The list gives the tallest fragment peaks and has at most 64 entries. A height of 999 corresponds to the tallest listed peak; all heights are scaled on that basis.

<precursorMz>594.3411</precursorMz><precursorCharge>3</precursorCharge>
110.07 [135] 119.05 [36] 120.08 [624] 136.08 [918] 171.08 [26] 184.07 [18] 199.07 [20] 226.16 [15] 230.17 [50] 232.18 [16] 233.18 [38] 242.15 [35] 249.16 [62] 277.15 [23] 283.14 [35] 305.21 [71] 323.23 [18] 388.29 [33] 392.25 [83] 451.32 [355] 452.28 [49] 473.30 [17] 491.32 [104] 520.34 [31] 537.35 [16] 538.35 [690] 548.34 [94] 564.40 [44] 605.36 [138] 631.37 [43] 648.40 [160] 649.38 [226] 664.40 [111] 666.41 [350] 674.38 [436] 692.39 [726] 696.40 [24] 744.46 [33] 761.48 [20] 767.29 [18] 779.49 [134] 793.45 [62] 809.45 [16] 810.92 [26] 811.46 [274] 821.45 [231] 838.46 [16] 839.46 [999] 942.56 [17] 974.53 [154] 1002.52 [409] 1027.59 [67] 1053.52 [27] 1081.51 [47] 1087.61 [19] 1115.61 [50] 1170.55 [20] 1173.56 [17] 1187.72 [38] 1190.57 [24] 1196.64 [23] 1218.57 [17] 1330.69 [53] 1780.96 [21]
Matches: {"(tmtpro)-SVGGSFYLQSK(tmtpro)": "99%"}
Modified residues: a TMTpro tag on the N-terminus and a TMTpro tag on K11
Error: -0.1 ppm
Matched intensity: 88%
Annotation: 120.08 Imm-F | 136.08 Imm-Y | 226.16 y(1)++ | 242.15 LQ internal | 249.16 YL-CO internal | 277.15 YL internal | 305.21 whole tag | 392.25 b(1) | 451.32 y(1) | 473.30 b(2)-H2O | 491.32 b(2) | 520.34 a(3) | 538.35 y(2) | 548.34 b(3) | 605.36 b(4) | 648.40 y(3)-H2O | 649.38 y(3)-NH3 | 664.40 a(5) | 666.41 y(3) | 674.38 b(5)-H2O | 692.39 b(5) | 761.48 y(4)-H2O | 779.49 y(4) | 811.46 a(6) | 821.45 b(6)-H2O | 839.46 b(6) | 942.56 y(5) | 974.53 a(7) | 1002.52 b(7) | 1087.61 a(8) | 1115.61 b(8) | 1330.69 b(10)

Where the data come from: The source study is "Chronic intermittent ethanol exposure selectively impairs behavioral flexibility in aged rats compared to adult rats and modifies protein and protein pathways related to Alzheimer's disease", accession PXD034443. The sample material stems from Rattus norvegicus. Sample details: material: hippocampus; time: aged (70 weeks old at start); tmt mix: ethanol gavage and water gavage rats; fraction: 14. The peptides result from digestion with trypsin. Measured on Q Exactive HF.